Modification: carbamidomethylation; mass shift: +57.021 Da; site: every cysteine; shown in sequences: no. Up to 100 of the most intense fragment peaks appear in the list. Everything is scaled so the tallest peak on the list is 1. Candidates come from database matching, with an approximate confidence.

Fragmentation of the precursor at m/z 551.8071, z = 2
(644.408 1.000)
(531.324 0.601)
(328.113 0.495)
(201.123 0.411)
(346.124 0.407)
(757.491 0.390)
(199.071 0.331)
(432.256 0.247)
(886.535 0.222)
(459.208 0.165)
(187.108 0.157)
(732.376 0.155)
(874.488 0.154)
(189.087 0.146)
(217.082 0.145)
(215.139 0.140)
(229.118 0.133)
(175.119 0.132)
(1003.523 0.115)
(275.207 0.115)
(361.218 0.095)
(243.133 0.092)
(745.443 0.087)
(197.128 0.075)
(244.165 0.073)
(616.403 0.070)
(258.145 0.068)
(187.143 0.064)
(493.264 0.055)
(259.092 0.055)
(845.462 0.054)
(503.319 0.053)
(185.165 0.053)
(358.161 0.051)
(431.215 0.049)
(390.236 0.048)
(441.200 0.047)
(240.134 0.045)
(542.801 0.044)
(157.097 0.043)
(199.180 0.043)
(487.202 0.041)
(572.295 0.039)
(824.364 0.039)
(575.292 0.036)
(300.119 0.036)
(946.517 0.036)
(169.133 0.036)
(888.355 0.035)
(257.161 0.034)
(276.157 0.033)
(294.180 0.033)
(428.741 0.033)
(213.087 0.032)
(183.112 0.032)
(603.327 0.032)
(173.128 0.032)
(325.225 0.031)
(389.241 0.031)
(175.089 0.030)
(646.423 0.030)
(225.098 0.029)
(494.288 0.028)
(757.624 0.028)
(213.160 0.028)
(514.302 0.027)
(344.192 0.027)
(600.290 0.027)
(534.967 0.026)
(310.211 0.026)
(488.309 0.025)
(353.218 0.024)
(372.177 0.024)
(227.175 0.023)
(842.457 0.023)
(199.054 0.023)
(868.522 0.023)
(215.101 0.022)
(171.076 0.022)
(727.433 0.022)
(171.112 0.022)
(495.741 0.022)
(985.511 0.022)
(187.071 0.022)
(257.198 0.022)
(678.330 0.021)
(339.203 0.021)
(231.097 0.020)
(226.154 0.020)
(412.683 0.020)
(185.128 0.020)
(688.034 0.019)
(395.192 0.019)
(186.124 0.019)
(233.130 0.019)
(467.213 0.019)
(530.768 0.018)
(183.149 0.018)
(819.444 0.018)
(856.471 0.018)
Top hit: DTEIIVASVR
Match confidence: 99%
Mods: none; Formula: C47H83N13O17; Monoisotopic mass: 1101.6030 Da; Protein match: Probable transaldolase (tal, O66520); Protein positions: 157-166; Taxon: Aquifex aeolicus; Order taken from the database: D1-T2, S8-V9
Explained peaks:
y6 644.408
y5 531.324
b3-H2O 328.113
b3 346.124
y7 757.491
b2-H2O 199.071
y4 432.256
y8 886.535
b4 459.208
SV internal 187.108
a2 189.087
b2 217.082
EI-CO internal 215.139
y1 175.119
y3 361.218
EI internal 243.133
VAS internal 258.145
IV-CO internal 185.165
a4 431.215
b4-H2O 441.200
VAS-H2O internal 240.134
prec-H2O^2 542.801
II-CO internal 199.180
b5 572.295
y2-NH3 257.161
TE-H2O internal 213.087
IV internal 213.160
y5-NH3 514.302
y3-NH3 344.192
II internal 227.175
y8-H2O 868.522
VA internal 171.112
TE internal 231.097

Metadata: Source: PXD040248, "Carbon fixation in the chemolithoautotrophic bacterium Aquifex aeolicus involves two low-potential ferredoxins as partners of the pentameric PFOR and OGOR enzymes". The sample was sourced from Aquifex aeolicus. Sample details: strain: VF5; material: cells; medium: SME mineral medium with thiosulfate under H2/CO2; time: late exponential phase; extract: total protein extract (5% SDS), S-Trap digestion. Digestion protease: trypsin. Data were collected with HCD fragmentation on Q Exactive.